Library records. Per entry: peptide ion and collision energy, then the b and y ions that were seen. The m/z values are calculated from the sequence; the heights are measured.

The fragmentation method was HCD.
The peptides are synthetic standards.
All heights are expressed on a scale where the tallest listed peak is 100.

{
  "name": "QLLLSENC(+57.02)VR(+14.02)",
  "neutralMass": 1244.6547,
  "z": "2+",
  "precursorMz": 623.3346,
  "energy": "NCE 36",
  "moz": [189.13, 242.15, 288.20, 355.23, 448.23, 562.28, 691.32, 778.35, 891.44, 1004.52, 1117.60],
  "h": [19, 26, 3, 25, 6, 21, 21, 100, 69, 64, 5],
  "ann": ["y1+", "b2+", "y2+", "b3+", "y3+", "y4+", "y5+", "y6+", "y7+", "y8+", "y9+"]
}

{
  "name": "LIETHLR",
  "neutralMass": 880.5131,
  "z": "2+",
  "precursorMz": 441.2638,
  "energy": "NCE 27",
  "moz": [175.12, 227.18, 263.66, 288.20, 328.18, 356.22, 384.72, 425.26, 526.31, 655.35, 768.44],
  "h": [4, 18, 2, 3, 6, 2, 17, 6, 22, 100, 13],
  "ann": ["y1+", "b2+", "y4++", "y2+", "y5++", "b3+", "y6++", "y3+", "y4+", "y5+", "y6+"]
}

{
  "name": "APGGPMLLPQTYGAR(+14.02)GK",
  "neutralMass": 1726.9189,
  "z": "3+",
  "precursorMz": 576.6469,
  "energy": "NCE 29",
  "moz": [169.10, 226.12, 283.14, 333.19, 383.71, 447.74, 496.27, 502.31, 511.23, 609.35, 624.32, 665.37, 674.87, 723.40, 737.40, 751.91, 766.42, 780.42, 828.95, 894.48, 962.51, 991.53, 1104.62, 1217.70],
  "h": [20, 25, 20, 5, 7, 2, 82, 26, 5, 13, 21, 25, 10, 52, 38, 28, 38, 100, 13, 7, 5, 72, 13, 3],
  "ann": ["b2+", "b3+", "b4+", "y6++", "y7++", "y8++", "y9++", "y5+", "b6+", "y11++", "b7+", "y6+", "y12++", "y13++", "b8+", "y14++", "y7+", "y15++", "y16++", "y8+", "b10+", "y9+", "y10+", "y11+"]
}

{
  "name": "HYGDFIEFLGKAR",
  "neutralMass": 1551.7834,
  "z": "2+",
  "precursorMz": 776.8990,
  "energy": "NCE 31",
  "moz": [175.12, 246.16, 301.13, 358.15, 374.25, 431.27, 473.18, 540.81, 544.36, 598.33, 620.25, 626.84, 691.42, 708.37, 733.33, 820.47, 862.37, 933.55, 1009.44, 1080.62, 1179.55, 1195.65, 1252.67, 1378.68, 1415.73],
  "h": [8, 4, 77, 4, 2, 8, 18, 1, 6, 1, 8, 2, 17, 21, 7, 24, 5, 15, 3, 27, 2, 10, 100, 1, 41],
  "ann": ["y1+", "y2+", "b2+", "b3+", "y3+", "y4+", "b4+", "y9++", "y5+", "y10++", "b5+", "y11++", "y6+", "y12++", "b6+", "y7+", "b7+", "y8+", "b8+", "y9+", "b10+", "y10+", "y11+", "b12+", "y12+"]
}

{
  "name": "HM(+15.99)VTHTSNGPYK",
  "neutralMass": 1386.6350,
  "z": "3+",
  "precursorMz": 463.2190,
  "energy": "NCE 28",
  "moz": [147.11, 285.10, 310.18, 311.64, 362.17, 407.23, 452.22, 462.70, 464.25, 485.22, 491.21, 502.74, 539.74, 552.28, 578.29, 621.27, 622.28, 625.80, 665.33, 723.32, 766.37, 903.43, 1004.48],
  "h": [56, 16, 12, 51, 23, 12, 19, 7, 23, 21, 88, 12, 35, 14, 28, 14, 21, 35, 67, 5, 100, 7, 5],
  "ann": ["y1+", "b2+", "y2+", "b5++", "b6++", "y3+", "y8++", "b8++", "y4+", "b4+", "b9++", "y9++", "b10++", "y10++", "y5+", "b11++", "b5+", "y11++", "y6+", "b6+", "y7+", "y8+", "y9+"]
}

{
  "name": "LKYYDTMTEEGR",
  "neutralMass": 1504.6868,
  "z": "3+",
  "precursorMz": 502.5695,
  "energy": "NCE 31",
  "moz": [175.12, 232.14, 242.19, 296.14, 361.18, 392.70, 405.25, 490.23, 568.31, 573.26, 591.27, 683.34, 722.31, 784.39, 823.36, 915.43, 938.39],
  "h": [4, 19, 6, 5, 33, 3, 3, 41, 3, 5, 100, 5, 13, 14, 3, 4, 2],
  "ann": ["y1+", "y2+", "b2+", "y5++", "y3+", "b6++", "b3+", "y4+", "b4+", "b9++", "y5+", "b5+", "y6+", "b6+", "y7+", "b7+", "y8+"]
}

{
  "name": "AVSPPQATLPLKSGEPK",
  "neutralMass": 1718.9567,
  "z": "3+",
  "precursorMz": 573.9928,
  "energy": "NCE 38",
  "moz": [147.11, 171.11, 187.11, 244.17, 258.14, 355.20, 428.25, 430.23, 484.79, 517.26, 535.32, 570.83, 634.86, 645.36, 674.39, 683.39, 731.92, 758.44, 775.43, 855.49, 968.58, 1069.63, 1140.66, 1268.72, 1365.77],
  "h": [15, 53, 3, 100, 11, 9, 17, 9, 1, 38, 1, 5, 5, 25, 5, 31, 29, 9, 1, 79, 14, 17, 26, 4, 16],
  "ann": ["y1+", "b2+", "y3++", "y2+", "b3+", "b4+", "y8++", "y4+", "y9++", "y5+", "y10++", "y11++", "y12++", "y6+", "b14++", "y13++", "y14++", "y7+", "y15++", "y8+", "y9+", "y10+", "y11+", "y12+", "y13+"]
}

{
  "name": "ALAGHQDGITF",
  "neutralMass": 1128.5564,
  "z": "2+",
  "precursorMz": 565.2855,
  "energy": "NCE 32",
  "moz": [166.09, 185.13, 256.17, 267.13, 375.68, 450.25, 482.75, 578.30, 680.33, 693.33, 750.35, 863.44, 874.41, 945.44, 964.48],
  "h": [86, 22, 2, 100, 2, 18, 9, 18, 6, 15, 85, 73, 3, 8, 11],
  "ann": ["y1+", "b2+", "b3+", "y2+", "b8++", "b5+", "b10++", "b6+", "y6+", "b7+", "b8+", "b9+", "y8+", "y9+", "b10+"]
}